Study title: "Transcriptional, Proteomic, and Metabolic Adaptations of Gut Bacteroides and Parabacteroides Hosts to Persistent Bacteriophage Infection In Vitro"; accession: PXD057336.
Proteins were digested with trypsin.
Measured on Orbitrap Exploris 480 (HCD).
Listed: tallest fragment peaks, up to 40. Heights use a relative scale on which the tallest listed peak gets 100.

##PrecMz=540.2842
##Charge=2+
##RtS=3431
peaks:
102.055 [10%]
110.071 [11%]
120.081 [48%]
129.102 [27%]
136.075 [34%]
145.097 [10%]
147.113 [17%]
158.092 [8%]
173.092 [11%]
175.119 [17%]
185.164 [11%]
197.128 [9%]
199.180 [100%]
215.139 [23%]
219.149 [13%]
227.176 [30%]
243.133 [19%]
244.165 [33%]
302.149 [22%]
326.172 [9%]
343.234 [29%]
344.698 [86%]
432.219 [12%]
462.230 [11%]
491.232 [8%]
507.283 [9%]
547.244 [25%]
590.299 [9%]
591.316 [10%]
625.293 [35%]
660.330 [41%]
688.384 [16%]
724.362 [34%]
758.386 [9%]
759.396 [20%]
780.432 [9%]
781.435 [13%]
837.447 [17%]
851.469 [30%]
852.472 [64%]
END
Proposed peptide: ELIVYTEGR (0.90)
Modified residues: none; Molecular formula: C48H78N12O16; Monoisotopic mass: 1078.5659 Da; Matched intensity: 22%; Cleavages seen: 5 of 8; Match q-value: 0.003; Precursor neutral mass: 1078.554 Da; Order not shown by the fragments: E1-L2, T6-G8
Matched peaks:
mz,ion
102.055,a1
136.075,Imm-Y
158.092,y1-NH3
175.119,y1
215.139,a2
243.133,b2
462.230,y4
625.293,y5
724.362,y6
837.447,y7